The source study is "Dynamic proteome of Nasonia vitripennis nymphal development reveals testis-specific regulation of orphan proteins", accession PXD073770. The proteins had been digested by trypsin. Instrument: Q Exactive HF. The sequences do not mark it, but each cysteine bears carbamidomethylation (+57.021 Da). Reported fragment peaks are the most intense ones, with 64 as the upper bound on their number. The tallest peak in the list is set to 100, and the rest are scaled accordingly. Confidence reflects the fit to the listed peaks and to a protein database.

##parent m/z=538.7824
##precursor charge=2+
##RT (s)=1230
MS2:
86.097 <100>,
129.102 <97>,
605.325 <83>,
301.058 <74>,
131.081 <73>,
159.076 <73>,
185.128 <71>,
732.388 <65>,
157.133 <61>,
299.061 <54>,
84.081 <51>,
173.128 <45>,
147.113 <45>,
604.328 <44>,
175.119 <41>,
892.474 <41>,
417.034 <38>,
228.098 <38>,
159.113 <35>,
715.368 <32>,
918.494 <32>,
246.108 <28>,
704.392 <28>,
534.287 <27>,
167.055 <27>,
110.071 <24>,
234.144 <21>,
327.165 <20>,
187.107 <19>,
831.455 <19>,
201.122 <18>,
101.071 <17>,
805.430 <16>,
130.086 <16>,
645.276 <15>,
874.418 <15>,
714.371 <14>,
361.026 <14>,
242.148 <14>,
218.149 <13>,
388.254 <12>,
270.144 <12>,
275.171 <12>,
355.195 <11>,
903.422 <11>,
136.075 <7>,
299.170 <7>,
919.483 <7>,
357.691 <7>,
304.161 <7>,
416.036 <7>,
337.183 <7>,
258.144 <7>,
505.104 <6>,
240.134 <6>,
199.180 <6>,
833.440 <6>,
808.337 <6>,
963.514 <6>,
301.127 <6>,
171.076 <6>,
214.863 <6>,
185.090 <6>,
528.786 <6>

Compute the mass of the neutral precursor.
Computed: 1075.550 Da. Method: (m/z − 1.00728) × 2.

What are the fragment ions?
147.113 y1 +K, 275.171 y2 +Q, 388.254 y3 +I, 604.328 y5 +SE, 732.388 y6 +Q, 831.455 y7 +V, 918.494 y8 +S, 159.076 b2 +SA, 246.108 b3 +S, 129.102 y1-H2O, 130.086 y1-NH3, 258.144 y2-NH3, 714.371 y6-H2O, 715.368 y6-NH3, 357.691 y6-H2O^2+, 228.098 b3-H2O, 327.165 b4-H2O, 131.081 a2, 84.081 imm. K-NH3, 86.097 imm. L/I, 101.071 imm. Q

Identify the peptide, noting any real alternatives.
- SASVQSEIQK (firm, 99%)
Likely interfering peptide: LASTVAGSGVSK (2+, m/z 538.80): 185.128 b2, 234.144 y2, 534.287 y6, 605.325 y7, 704.392 y8, 892.474 y10, 963.514 y11